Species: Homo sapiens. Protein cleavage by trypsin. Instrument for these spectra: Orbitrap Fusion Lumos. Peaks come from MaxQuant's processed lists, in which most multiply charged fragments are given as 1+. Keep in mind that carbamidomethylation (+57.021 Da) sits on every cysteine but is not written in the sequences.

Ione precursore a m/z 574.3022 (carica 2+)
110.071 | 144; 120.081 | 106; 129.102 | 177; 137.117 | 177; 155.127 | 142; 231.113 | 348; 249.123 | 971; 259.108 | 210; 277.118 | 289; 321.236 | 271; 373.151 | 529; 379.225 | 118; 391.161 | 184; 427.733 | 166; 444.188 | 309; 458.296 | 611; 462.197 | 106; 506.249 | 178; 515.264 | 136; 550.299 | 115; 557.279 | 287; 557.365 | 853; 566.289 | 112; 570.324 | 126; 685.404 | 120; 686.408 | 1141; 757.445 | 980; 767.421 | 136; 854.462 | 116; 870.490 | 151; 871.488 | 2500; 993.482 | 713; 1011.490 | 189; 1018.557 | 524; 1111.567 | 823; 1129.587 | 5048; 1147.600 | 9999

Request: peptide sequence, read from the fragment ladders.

The precursor ion at m/z 574.3022 carries charge 2+, so its neutral mass is 1146.590 Da.

y ions: C-terminus first, starting mass water plus a proton (19.018):
y1 155.127: +136.109 = K(+8.01)
y2 321.236: +166.109 = R(+10.01)
y3 458.296: +137.060 = H
y4 557.365: +99.069 = V
y5 686.408: +129.043 = E
y6 757.445: +71.037 = A
y7 871.488: +114.043 = N
y8 1018.557: +147.069 = F
Step from the last y ion to MH+: 129.04 = E

From the N-terminus, the b series, with one proton (1.007) as its origin:
b2 277.118: +276.111 = possibly E + F
b3 391.161: +114.043 = N
b4 462.197: +71.036 = A
b 993.482: +531.285 = a stretch that the mass alone does not identify
(MH+ - H2O) less the final b ion: 136.10 = K(+8.01)

Matched to EFNAEVHR(+10.01)K(+8.01), 1146.590 Da calc.

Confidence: 99%
Fragment assignments:
y1+: 155.127
y2+: 321.236
y3+: 458.296
y4+: 557.365
y5+: 686.408
y6+: 757.445
y6++: 379.225
y7+: 871.488
y8+: 1018.557
b2+: 277.118
b3+: 391.161
b4+: 462.197
b8+: 993.482
y1-H2O+: 137.117
y7-NH3+: 854.462
y7-NH3++: 427.733
b2-H2O+: 259.108
b3-H2O+: 373.151
b4-H2O+: 444.188
a2+: 249.123
p+: 1147.600
immonium H: 110.071
immonium F: 120.081